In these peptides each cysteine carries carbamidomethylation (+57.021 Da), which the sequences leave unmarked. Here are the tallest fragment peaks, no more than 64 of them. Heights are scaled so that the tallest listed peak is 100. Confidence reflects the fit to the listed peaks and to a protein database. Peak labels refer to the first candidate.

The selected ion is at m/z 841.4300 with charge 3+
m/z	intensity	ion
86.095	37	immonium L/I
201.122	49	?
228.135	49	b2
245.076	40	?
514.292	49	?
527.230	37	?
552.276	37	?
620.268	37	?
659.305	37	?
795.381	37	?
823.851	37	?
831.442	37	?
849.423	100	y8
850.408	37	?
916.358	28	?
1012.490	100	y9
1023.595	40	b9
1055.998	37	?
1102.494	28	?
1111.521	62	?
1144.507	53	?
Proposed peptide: LNVWVALLNLENMYGSQESLTK (0.60); else anything else (0.40)

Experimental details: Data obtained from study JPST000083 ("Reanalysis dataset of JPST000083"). Sample from Homo sapiens. Experimental condition: strain: 414C2 induced pluripotent stem cell line; material: cells. Proteins were digested with trypsin. For these measurements the instrument was TripleTOF 5600.